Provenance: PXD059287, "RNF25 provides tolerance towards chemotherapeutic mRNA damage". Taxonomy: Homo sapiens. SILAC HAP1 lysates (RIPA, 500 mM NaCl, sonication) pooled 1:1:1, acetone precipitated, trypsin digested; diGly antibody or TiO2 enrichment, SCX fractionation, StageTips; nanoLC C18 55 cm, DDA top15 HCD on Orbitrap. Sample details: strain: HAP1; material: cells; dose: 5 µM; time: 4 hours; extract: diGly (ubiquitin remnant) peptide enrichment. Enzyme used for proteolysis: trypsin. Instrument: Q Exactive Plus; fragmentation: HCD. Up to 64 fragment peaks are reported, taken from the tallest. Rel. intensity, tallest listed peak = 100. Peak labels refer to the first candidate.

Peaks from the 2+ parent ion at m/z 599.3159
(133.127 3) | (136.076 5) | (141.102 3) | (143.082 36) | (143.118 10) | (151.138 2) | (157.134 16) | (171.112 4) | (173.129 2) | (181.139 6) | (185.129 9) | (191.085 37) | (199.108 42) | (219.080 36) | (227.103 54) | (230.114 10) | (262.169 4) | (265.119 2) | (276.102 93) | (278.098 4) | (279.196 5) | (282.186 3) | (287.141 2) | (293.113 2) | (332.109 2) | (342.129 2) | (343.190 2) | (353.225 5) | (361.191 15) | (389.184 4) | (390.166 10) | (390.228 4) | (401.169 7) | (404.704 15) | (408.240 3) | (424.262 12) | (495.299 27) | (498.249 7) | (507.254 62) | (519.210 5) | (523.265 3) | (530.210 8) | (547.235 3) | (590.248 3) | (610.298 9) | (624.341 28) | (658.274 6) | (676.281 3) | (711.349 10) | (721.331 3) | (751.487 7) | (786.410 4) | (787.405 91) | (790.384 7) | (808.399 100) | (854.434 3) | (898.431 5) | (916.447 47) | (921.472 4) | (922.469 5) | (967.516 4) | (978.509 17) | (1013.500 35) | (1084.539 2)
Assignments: 787.41 (y(7)), 507.25 (y(9) 2+), 916.45 (b(9)), 1013.50 (y(9)), 624.34 (y(6)), 495.30 (y(5)), 157.13 (a(2)), 424.26 (y(4)), 390.17 (internal-PEY), 185.13 (b(2)), 498.25 (y(9)-H2O 2+), 181.14 (y(1)), 519.21 (internal-PEYE), 136.08 (Imm-Y), 898.43 (b(9)-H2O), 353.23 (y(3)), 590.25 (internal-PEYEA), 1084.54 (y(10))
Assignment: LAPEYEAAATR[Label:13C(6)] (prob. 99%)
Elemental formula: C46[13C]6H82N14O18
Monoisotopic mass: 1196.6133 Da
Matched intensity: 38%
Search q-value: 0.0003
Protein: Protein disulfide-isomerase A3 (PDIA3, P30101)
Taxon: Homo sapiens
Neutral mass: 1196.617 Da
Residues whose order the peaks leave open: P3-E4